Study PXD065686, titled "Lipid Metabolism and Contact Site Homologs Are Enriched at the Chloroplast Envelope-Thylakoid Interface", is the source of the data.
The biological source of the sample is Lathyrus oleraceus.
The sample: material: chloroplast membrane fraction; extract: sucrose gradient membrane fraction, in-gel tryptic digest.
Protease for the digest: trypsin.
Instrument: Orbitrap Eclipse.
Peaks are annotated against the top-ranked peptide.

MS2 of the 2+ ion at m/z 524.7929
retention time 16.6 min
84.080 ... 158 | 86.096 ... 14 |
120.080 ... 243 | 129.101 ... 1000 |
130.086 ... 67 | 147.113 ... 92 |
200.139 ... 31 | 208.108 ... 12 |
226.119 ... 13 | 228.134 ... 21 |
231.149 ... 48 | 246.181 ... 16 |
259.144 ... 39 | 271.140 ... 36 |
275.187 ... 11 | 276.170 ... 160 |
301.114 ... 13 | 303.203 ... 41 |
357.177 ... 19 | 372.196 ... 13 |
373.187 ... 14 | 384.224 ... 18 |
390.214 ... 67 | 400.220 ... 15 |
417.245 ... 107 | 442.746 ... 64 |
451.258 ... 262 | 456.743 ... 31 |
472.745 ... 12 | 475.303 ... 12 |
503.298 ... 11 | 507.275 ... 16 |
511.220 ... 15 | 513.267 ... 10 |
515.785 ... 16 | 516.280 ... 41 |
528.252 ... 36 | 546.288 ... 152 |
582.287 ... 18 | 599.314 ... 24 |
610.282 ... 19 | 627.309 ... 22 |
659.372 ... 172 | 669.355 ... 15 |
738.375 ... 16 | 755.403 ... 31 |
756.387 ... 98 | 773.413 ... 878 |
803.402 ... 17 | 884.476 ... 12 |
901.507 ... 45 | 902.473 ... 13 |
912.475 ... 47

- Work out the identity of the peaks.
  147.113 is y1 +K, 246.181 is y2 +V, 303.203 is y3 +G, 417.245 is y4 +N, 546.288 is y5 +E, 659.372 is y6 +I, 773.413 is y7 +N, 901.507 is y8 +K, 451.258 is y8^2+, 276.170 is b2 +FK, 390.214 is b3 +N, 503.298 is b4 +I, 803.402 is b7 +ENG, 902.473 is b8 +V, 129.101 is y1-H2O, 130.086 is y1-NH3, 400.220 is y4-NH3, 755.403 is y7-H2O, 756.387 is y7-NH3, 442.746 is y8-NH3^2+, 259.144 is b2-NH3, 373.187 is b3-NH3, 475.303 is a4, 515.785 is precursor-H2O^2+, 516.280 is precursor-NH3^2+, 200.139 is internal NI-CO, 228.134 is internal NI, 271.140 is internal NGV, 301.114 is internal ENG, 357.177 is internal NIE, 84.080 is imm(K-NH3), 86.096 is imm(L/I), 120.080 is imm(F)

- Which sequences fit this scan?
  #1 FKNIENGVK 99%

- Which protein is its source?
  SAM domain-containing protein (KIW84_052208, A0A9D4WM32, Pisum sativum), residues 33 to 41 (not unique: other genes encoding it, 5).

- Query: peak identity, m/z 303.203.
  Ion y3 is the peak at m/z 303.203: the last 3 residues (GVK), charge 1+.